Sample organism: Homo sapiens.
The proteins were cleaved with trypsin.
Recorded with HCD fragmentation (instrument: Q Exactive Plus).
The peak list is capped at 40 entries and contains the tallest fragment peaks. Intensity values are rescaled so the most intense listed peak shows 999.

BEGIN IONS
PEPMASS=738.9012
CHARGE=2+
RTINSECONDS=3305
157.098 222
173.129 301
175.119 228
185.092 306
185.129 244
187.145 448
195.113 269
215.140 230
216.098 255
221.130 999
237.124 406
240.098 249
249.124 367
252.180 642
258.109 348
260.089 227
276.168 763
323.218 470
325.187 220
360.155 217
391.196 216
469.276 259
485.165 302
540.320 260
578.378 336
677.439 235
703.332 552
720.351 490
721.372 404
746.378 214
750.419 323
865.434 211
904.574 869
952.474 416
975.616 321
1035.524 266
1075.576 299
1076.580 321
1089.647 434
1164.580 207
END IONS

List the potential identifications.
SGDGANAGGLVAAIAPK(+8), firm, 99%

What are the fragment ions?
252.180 = y2, 260.089 = b3, 323.218 = y3, 485.165 = b6-NH3, 578.378 = y6, 677.439 = y7, 904.574 = y10, 975.616 = y11, 1089.647 = y12

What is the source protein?
Zinc finger protein 609 (ZNF609, O15014), residues 125 to 141.

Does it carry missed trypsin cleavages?
No.